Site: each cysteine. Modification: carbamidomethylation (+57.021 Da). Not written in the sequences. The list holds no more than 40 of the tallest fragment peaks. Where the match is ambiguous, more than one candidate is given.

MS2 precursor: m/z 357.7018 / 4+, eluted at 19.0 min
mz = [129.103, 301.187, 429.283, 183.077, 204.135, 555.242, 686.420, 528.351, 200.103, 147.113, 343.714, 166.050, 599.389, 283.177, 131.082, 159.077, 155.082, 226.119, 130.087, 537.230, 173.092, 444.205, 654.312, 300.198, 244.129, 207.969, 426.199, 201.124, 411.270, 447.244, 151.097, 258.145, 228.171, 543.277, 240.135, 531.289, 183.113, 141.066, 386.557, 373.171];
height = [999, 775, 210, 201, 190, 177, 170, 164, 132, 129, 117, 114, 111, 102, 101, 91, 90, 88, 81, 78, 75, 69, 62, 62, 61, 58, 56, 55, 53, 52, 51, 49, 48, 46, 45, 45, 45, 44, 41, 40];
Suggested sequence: AQADKEVSAVKPGK 0.99
Monoisotopic mass: 1426.7780 Da | Bond coverage: 9 of 13 | Neutral mass: 1426.778 Da | Order not shown by the fragments: A1-Q2, D4-V7
Interpreted peaks: {"y1-H2O": 129.103, "y3": 301.187, "y4": 429.283, "b2-NH3": 183.077, "y2": 204.135, "y7": 686.420, "y5": 528.351, "b2": 200.103, "y1": 147.113, "y7++": 343.714, "y6": 599.389, "y3-H2O": 283.177, "int. SA-CO": 131.082, "int. SA": 159.077, "int. PG": 155.082, "y1-NH3": 130.087, "y6++": 300.198, "int. DK": 244.129, "y4-H2O": 411.270, "y3++": 151.097, "int. KE": 258.145, "int. VK": 228.171, "int. KE-H2O": 240.135, "int. SA-H2O": 141.066, "y11+++": 386.557, "int. DKE": 373.171}

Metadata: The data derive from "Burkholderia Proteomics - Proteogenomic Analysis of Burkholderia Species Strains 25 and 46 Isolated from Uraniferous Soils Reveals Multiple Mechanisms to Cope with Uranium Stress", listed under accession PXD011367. This one is from Burkholderia sp. H5.7(2011). Sample conditions: strain: SRS-46; genome: SAMN08567954; material: cells; treatment: untreated (no uranium); dose: 0 µM uranium; time: 1 day; medium: 4 M medium with 0.04% yeast extract. Digestion of the proteins employed trypsin. The data come from Q Exactive.